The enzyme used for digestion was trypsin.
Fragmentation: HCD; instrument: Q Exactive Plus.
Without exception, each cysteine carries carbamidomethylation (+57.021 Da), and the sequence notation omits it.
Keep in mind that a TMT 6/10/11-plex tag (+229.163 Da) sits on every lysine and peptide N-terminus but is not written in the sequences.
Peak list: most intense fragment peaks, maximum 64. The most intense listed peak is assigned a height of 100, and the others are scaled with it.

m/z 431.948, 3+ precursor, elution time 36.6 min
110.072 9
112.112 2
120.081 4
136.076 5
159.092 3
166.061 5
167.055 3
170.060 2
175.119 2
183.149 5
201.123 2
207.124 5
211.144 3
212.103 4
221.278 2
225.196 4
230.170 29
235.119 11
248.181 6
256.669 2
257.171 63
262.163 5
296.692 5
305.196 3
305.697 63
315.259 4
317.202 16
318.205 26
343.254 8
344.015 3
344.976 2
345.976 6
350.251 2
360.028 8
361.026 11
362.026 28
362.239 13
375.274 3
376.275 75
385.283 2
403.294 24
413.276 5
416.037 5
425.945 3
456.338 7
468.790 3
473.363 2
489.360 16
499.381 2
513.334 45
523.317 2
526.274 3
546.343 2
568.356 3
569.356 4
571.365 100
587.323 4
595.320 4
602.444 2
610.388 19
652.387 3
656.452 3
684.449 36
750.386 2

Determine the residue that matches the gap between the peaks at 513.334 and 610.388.
The interval measures 97.054 and matches proline (P), residue mass 97.053.

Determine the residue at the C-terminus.
Lysine, i.e. K.

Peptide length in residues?
7 amino acid residues.

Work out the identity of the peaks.
110.07	imm H
183.15	int(LP-CO)
207.12	int(PH-CO)
211.14	int(LP)
230.17	whole tag
235.12	int(PH)
257.17	y(2) 2+
305.70	y(3) 2+
315.26	a(1)
343.25	b(1)
362.24	y(4) 2+
376.28	y(1)
425.95	precursor-H2O 3+
456.34	b(2)
513.33	y(2)
571.37	b(3)
610.39	y(3)
656.45	a(4)
684.45	b(4)

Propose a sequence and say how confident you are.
{"ILDLPHK": "near certain, 99%"}

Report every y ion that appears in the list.
y1, y2, y3 and y4.

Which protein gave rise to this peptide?
Glyceraldehyde-3-phosphate dehydrogenase (gap, A0A6P1ZJK8), residues 190 to 196.

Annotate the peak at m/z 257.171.
m/z 257.171 corresponds to y(2) 2+, i.e. the last 2 residues (HK), charge 2+.

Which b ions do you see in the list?
b1, b2, b3 and b4.